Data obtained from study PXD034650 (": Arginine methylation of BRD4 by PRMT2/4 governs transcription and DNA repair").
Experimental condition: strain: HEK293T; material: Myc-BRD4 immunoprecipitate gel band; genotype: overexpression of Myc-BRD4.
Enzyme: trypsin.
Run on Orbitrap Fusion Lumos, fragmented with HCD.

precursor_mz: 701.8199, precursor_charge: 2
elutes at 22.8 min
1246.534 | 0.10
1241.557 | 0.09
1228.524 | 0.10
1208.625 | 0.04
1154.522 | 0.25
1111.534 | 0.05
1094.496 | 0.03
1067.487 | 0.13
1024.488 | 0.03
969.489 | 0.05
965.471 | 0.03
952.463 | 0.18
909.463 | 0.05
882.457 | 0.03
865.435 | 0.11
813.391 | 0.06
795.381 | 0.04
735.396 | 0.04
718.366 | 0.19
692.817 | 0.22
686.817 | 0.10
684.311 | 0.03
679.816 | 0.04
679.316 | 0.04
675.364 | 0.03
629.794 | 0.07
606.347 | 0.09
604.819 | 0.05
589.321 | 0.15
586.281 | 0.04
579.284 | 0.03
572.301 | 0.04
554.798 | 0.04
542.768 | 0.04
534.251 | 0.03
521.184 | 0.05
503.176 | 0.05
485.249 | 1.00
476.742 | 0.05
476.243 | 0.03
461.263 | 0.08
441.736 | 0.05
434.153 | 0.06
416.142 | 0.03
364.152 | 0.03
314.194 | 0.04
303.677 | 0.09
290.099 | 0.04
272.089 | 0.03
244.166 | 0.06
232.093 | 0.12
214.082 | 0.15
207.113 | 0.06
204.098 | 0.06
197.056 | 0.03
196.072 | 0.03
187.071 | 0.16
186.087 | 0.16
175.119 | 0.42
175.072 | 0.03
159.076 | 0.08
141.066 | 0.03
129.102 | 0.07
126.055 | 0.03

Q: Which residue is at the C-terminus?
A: It is arginine (R).

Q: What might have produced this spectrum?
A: (+57.02)-SSSDSFEQFRR
Match confidence: 0.90

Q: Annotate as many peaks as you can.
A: 175.119: y(1) | 606.347: y(4) | 735.396: y(5) | 882.457: y(6) | 441.736: y(6)^2 | 969.489: y(7) | 485.249: y(7)^2 | 542.768: y(8)^2 | 586.281: y(9)^2 | 629.794: y(10)^2 | 232.093: b(2) | 434.153: b(4) | 521.184: b(5) | 1228.524: b(10) | 314.194: y(2)-17 | 461.263: y(3)-17 | 589.321: y(4)-17 | 718.366: y(5)-17 | 865.435: y(6)-17 | 952.463: y(7)-17 | 476.243: y(7)-18^2 | 1067.487: y(8)-17 | 534.251: y(8)-17^2 | 1154.522: y(9)-17 | 1241.557: y(10)-17 | 214.082: b(2)-18 | 416.142: b(4)-18 | 503.176: b(5)-18 | 204.098: a(2) | 692.817: parent-18^2 | 175.072: internal SS | 272.089: internal SSD-18 | 290.099: internal SSD | 364.152: internal SFE

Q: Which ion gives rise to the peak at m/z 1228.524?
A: The ion b(10) accounts for m/z 1228.524: the first 10 residues (SSSDSFEQFR), charge 1+.

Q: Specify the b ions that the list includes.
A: b2, b4, b5 and b10.

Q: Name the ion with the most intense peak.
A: The ion observed at m/z 485.249 is y(7)^2. It represents the last 7 residues (SFEQFRR), charge 2+.

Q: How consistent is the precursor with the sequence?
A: Theoretical m/z = 701.8209, thus error = -1.5 ppm.